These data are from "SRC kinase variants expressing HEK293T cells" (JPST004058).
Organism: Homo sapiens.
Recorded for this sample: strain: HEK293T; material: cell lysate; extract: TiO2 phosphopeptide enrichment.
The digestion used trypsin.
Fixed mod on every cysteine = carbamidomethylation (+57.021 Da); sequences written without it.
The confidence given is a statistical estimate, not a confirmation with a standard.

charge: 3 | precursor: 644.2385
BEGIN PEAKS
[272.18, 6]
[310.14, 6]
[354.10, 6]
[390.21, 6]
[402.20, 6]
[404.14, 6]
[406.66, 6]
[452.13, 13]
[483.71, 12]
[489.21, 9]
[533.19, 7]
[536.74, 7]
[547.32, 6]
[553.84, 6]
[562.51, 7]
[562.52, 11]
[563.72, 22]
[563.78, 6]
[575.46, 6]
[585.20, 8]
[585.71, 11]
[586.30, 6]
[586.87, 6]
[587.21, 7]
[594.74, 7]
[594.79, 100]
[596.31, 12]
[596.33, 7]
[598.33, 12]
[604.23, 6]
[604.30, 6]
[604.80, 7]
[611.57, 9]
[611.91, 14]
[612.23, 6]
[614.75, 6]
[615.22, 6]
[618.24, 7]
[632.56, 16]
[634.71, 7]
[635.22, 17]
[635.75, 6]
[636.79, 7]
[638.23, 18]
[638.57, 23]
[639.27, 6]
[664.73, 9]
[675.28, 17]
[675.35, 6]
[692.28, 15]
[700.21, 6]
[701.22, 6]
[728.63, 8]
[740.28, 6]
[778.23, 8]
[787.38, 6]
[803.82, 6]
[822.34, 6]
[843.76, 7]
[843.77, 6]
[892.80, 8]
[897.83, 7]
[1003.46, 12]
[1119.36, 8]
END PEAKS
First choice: HY[+79.9663]AHTDCPGHADY[+79.9663]VK 98%
Elemental formula: C77H109N23O30P2S | Precursor error: +1.6 ppm | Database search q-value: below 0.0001 | Protein: Elongation factor Tu, mitochondrial (TUFM, P49411) | Species: Homo sapiens | Residues whose order the peaks leave open: H1-A3, H4-D6, P8-G9, Y13-V14
Fragment ions: [(638.57, "prec-NH3+++"), (563.72, "y9++"), (638.23, "prec-H2O+++"), (675.28, "y5"), (452.13, "b3"), (483.71, "y8++"), (489.21, "y3"), (611.57, "prec-H3PO4+++"), (1119.36, "b9"), (892.80, "b14++"), (587.21, "y4-NH3"), (604.23, "y4"), (612.23, "y10-H2O++"), (740.28, "y12++")]